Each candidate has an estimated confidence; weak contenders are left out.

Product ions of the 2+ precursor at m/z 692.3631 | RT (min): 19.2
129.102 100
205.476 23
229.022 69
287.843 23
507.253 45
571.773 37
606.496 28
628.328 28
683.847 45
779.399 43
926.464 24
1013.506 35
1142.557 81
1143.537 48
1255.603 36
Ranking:
1) KIESFGSKSGRTS (prob. 0.99)
Modified residues: none
Monoisotopic mass: 1382.7154 Da
Backbone bonds with an ion: 6 of 12
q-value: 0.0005
Neutral mass: 1382.712 Da
Residues the ladder does not order: G6-K8, S9-S13
Identified fragments: y5 507.253, y11²⁺ 571.773, y12²⁺ 628.328, precursor-NH3²⁺ 683.847, y8 779.399, y9 926.464, y10 1013.506, y11 1142.557, y12 1255.603

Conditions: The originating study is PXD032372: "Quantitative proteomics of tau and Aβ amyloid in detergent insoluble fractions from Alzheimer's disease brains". Source species: Homo sapiens. Sample details: material: frontal cortex; clinical group: Alzheimer's disease. Proteins were subjected to digestion with Lys-N. Instrument: Orbitrap Eclipse; fragmentation: HCD.